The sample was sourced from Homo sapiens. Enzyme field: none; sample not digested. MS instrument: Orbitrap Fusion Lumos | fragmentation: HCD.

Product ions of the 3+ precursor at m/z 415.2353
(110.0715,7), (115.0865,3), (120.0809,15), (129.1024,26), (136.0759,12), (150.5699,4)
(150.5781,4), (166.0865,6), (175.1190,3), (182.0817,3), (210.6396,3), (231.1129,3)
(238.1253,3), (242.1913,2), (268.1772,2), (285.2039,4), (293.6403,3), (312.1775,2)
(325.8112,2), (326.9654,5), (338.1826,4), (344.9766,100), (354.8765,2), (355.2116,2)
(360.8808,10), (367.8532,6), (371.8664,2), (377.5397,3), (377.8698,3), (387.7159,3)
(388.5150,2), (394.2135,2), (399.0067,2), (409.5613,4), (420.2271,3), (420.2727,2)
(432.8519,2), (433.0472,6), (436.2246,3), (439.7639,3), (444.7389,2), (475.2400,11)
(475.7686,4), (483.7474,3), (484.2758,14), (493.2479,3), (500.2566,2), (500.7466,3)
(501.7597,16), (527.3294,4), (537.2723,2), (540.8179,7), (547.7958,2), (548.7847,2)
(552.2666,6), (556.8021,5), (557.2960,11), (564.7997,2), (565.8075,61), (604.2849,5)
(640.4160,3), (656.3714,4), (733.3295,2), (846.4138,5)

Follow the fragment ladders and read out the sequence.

The neutral mass calculated from the precursor m/z 415.2353 and charge 3+ is 1242.684 Da.

y series (read from the C-terminus; start 19.018, water plus a proton):
y1 182.0817: +163.0639 = Y
y2 338.1826: +156.1009 = R
y3 475.2400: +137.0574 = H
y4 604.2849: +129.0449 = E
y5 733.3295: +129.0446 = E
y6 846.4138: +113.0843 = L/I
MH+ - last y ion: 397.28 = residues not identified by this step

Result: [gap 397.28]LEEHRY, incomplete where a mass is shown. Any L could be I.

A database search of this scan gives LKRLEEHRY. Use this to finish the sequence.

LKR weighs 397.280, for the gap of 397.28.
The whole peptide comes to 1242.683 Da, against 1242.684 measured.

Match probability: 99%
Explained peaks: 182.08 is y1 +Y | 338.18 is y2 +R | 475.24 is y3 +H | 238.13 is y3^2 | 604.28 is y4 +E | 733.33 is y5 +E | 846.41 is y6 +L | 501.76 is y7^2 +R | 565.81 is y8^2 +K | 377.54 is y8^3 | 640.42 is b5 | 293.64 is y4-H2O^2 | 493.25 is y7-NH3^2 | 556.80 is y8-H2O^2 | 557.30 is y8-NH3^2 | 409.56 is p-NH3^3 | 527.33 is internal KRLE | 110.07 is immonium H | 136.08 is immonium Y